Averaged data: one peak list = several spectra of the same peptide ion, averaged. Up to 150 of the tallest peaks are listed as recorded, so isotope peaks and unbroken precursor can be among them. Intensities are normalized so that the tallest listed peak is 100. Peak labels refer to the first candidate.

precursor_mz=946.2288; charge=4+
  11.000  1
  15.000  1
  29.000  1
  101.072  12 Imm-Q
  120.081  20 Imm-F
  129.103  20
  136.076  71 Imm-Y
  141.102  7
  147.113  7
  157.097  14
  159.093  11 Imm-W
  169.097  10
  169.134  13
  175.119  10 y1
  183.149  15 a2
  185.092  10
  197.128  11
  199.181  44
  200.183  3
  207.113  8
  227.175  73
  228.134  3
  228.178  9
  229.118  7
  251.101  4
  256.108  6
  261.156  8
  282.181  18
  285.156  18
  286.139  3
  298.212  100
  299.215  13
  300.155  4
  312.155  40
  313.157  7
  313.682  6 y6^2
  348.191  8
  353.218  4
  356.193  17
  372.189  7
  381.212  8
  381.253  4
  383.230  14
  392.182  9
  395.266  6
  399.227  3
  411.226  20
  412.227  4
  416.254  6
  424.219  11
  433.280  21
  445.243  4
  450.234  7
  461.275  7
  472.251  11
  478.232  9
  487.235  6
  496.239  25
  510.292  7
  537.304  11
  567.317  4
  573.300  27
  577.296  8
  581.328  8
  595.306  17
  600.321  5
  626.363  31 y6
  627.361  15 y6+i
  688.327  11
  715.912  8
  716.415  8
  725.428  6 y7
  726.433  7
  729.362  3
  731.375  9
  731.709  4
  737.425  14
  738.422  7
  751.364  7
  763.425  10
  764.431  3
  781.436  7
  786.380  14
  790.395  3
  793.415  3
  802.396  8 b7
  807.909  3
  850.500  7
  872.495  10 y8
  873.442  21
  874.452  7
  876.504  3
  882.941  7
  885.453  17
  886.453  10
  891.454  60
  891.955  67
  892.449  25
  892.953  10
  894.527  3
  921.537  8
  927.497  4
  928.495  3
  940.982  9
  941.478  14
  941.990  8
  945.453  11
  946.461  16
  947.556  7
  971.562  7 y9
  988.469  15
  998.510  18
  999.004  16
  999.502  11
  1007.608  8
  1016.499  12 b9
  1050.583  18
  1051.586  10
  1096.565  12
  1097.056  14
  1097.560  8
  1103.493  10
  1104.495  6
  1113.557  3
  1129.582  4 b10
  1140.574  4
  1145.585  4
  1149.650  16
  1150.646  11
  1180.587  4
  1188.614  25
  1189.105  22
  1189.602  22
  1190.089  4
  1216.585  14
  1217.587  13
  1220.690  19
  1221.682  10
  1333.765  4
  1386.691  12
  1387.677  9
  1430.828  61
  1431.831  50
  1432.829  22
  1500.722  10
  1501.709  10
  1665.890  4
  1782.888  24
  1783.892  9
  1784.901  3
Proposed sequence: PLVDDYVVDIPQNTWIEQPWDMGVVFVPPISGR
Confidence: strong
Intensity explained: 12% | Stretches of unproven order: P1-V7, V8-D9, P11-V24, P28-G32

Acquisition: The origin of the sample is Escherichia coli. Note that fragmentation was by HCD.